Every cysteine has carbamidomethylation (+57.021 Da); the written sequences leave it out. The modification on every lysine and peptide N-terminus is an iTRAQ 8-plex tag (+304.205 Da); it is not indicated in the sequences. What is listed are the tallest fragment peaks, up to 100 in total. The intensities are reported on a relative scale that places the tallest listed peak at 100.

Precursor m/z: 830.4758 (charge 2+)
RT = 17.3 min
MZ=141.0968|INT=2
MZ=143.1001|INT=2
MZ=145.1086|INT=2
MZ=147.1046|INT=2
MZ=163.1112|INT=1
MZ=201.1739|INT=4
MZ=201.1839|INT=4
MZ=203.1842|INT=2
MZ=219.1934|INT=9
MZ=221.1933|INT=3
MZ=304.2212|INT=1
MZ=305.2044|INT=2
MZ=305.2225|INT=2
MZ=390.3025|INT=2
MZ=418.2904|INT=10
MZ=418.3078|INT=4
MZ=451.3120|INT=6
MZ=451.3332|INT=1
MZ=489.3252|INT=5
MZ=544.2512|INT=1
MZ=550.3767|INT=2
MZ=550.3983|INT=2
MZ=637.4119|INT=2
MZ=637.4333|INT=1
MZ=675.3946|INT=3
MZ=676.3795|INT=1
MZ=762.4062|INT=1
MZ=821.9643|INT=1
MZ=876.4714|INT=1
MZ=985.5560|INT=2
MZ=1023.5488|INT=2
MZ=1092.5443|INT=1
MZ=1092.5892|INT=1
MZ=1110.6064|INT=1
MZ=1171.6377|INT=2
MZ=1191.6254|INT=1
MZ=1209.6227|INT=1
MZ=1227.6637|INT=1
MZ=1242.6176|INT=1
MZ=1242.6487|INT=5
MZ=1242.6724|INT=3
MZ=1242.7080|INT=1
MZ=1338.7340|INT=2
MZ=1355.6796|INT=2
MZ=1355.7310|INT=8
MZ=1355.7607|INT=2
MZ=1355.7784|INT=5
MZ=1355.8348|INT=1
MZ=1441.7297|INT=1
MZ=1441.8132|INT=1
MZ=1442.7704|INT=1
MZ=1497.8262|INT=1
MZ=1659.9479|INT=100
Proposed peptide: IAGESNFSVK, very strong
Mods: only the fixed ones | Molecular formula: C60[13C]14H122N18[15N]2O22 | Precursor error: -5.0 ppm | Explained intensity: 63% | Backbone bonds with an ion: 7 of 9 | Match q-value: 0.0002 | Stretches of unproven order: G3-E4, S5-N6
Labelled peaks: 1659.95: precursor, 418.29: b1, 451.31: y1, 489.33: b2, 675.39: b4, 1242.67: y9, 390.30: a1, 1023.55: b7, 1171.64: y8, 637.41: y3, 550.38: y2, 985.56: y6, 1209.62: b9, 876.47: b6, 1191.63: b9-18, 821.96: precursor-17(2+), 1092.54: b8-18

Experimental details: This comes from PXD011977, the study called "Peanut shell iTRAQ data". Source organism: Arachis hypogaea. Sample details: run type: fraction series; material: shell; extract: high-pH reversed-phase peptide fraction; itraq channels: mixed treatment conditions. Proteolysis: trypsin. Data acquired on TripleTOF 5600.